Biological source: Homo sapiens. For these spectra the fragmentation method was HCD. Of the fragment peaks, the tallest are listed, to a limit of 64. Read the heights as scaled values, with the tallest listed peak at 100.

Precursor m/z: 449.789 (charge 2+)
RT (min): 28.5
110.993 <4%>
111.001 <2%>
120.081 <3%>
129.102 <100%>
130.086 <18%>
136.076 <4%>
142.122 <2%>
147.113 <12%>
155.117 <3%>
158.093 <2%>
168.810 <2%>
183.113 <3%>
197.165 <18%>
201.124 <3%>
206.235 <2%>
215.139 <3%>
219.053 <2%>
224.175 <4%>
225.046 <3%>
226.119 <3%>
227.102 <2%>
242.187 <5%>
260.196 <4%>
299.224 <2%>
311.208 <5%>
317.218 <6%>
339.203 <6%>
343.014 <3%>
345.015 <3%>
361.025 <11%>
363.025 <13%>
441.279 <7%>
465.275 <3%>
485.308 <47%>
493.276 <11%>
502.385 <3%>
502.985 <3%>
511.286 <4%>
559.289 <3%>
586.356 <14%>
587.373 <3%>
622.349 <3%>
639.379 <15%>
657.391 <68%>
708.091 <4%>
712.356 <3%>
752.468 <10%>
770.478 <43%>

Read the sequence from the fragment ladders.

With a charge of 2+, the precursor at m/z 449.789 amounts to 897.563 Da as a neutral molecule.

y series (read from the C-terminus; start 19.018, water plus a proton):
y1 147.113: +128.095 = K
y2 260.196: +113.083 = L/I
y3 317.218: +57.022 = G
y5 485.308: +168.090 = a gap (could be A + P, in either order)
y6 586.356: +101.048 = T
y7 657.391: +71.035 = A
y8 770.478: +113.087 = L/I
Delta (MH+ - last y): 128.09 = K

b series, read from the N-terminus, starting from a proton (1.007):
b2 242.187: +241.180 = a gap (could be K + L/I, in either order)
b? 639.379: +397.192 = an open gap
b? 752.468: +113.089 = L/I
MH+ minus water minus the last b ion: 128.09 = K

These singly charged ions give only part of the sequence: KLAT[gap 168.090]GLK. Any L could be I.

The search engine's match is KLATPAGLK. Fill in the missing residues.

Gap 168.090 -> PA (168.090)
Total: 897.565 Da calculated, 897.563 Da from the precursor.

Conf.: 99%
Peaks accounted for: y1-H2O = 129.102, y1-NH3 = 130.086, y1 = 147.113, b2-H2O = 224.175, int(PAG) = 226.119, b2 = 242.187, y2 = 260.196, y3 = 317.218, int(PAGL) = 339.203, parent-NH3^2+ = 441.279, y5 = 485.308, y6 = 586.356, b7-NH3 = 622.349, b7 = 639.379, y7 = 657.391, b8 = 752.468, y8 = 770.478